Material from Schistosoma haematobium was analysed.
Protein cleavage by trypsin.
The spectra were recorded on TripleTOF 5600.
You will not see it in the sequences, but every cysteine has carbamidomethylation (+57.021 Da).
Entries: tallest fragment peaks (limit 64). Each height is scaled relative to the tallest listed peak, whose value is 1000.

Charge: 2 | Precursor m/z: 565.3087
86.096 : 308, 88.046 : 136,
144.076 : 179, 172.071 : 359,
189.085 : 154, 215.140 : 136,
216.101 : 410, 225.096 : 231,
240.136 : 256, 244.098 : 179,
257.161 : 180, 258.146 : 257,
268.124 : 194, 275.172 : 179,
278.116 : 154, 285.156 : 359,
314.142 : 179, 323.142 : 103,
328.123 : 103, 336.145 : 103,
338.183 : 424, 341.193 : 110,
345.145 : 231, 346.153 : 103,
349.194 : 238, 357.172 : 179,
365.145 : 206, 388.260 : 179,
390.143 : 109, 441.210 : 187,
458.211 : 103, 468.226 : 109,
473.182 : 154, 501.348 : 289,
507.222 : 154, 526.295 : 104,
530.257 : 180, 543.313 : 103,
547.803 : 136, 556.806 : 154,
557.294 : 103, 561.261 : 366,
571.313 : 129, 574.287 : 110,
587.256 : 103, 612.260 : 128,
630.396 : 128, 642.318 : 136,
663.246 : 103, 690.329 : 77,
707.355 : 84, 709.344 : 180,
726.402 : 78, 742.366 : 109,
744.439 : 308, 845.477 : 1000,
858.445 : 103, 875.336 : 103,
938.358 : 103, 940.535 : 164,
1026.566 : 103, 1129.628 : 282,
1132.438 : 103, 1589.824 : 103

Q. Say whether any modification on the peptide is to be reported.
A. Modifications to report: none.

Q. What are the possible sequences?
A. NGLTNELIQK
Reliability: high, 90%

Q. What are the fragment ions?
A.
immonium L/I 86.096
a(2) 144.076
b(2) 172.071
a(3) 257.161
y(2)-NH3 258.146
b(3)-NH3 268.124
y(2) 275.172
b(3) 285.156
y(3) 388.260
y(4) 501.348
parent-NH3²⁺ 556.806
b(6)-NH3 612.260
y(6)-H2O 726.402
b(7) 742.366
y(6) 744.439
y(7) 845.477
y(8)-H2O 940.535
parent 1129.628

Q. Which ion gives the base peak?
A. Ion: y(7). m/z: 845.477. Corresponds to the last 7 residues (TNELIQK), charge 1+.

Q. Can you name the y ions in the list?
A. y2, y3, y4, y6 and y7.

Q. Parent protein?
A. Rootletin (MS3_00001939, A0A922LXW8), residues 948 to 957 (shared; other genes: 1).